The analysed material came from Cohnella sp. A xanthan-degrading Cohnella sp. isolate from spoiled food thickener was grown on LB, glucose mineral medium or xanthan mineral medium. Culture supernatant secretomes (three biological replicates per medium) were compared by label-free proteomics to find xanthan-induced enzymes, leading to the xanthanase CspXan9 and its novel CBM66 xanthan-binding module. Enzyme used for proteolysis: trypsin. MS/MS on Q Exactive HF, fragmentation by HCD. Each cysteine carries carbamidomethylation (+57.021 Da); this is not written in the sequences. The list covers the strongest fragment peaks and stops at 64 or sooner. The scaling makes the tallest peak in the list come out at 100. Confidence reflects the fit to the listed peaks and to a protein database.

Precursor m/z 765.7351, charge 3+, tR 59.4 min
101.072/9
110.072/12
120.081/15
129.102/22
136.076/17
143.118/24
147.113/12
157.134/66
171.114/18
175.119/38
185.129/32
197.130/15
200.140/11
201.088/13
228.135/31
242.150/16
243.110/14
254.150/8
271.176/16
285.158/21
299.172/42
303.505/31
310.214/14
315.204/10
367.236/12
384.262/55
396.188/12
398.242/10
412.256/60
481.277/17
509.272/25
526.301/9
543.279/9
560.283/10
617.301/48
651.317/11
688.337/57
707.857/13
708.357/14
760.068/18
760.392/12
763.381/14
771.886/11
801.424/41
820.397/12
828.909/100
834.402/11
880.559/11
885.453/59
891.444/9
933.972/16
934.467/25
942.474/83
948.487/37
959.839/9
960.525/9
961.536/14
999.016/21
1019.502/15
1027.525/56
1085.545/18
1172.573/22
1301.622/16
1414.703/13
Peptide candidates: {"AGLGLNINQLESHFLAGGNVDR": 0.99}
Theoretical neutral mass: 2294.1767 Da | Mass error: +2.9 ppm | Bond coverage: 16 of 21 | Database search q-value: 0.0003 | Observed mass: 2294.183 Da | Order not shown by the fragments: A1-L3, G18-D21
Fragment annotation:
828.909  y(15)²⁺
942.474  y(17)²⁺
157.134  int. LA-CO
412.256  b(5)
885.453  y(16)²⁺
688.337  y(7)
1027.525  y(19)²⁺
384.262  a(5)
617.301  y(6)
299.172  b(4)
801.424  y(8)
175.119  y(1)
948.487  y(9)
185.129  int. LA
228.135  int. LN
509.272  b(6)-NH3
143.118  int. GL-CO
1172.573  y(11)
999.016  y(18)²⁺
285.158  int. GLN
171.114  int. GL
1085.545  y(10)
271.176  a(4)
242.150  b(3)
1301.622  y(12)
120.081  Imm-F
708.357  y(13)²⁺ M+1
243.110  int. NQ
763.381  y(14)-NH3²⁺
1414.703  y(13)
707.857  y(13)²⁺
820.397  y(15)-NH3²⁺
110.072  Imm-H
771.886  y(14)²⁺
200.140  int. LN-CO
651.317  y(12)²⁺
560.283  y(5)
398.242  int. LGLN
101.072  a(2)
526.301  b(6)
543.279  y(10)²⁺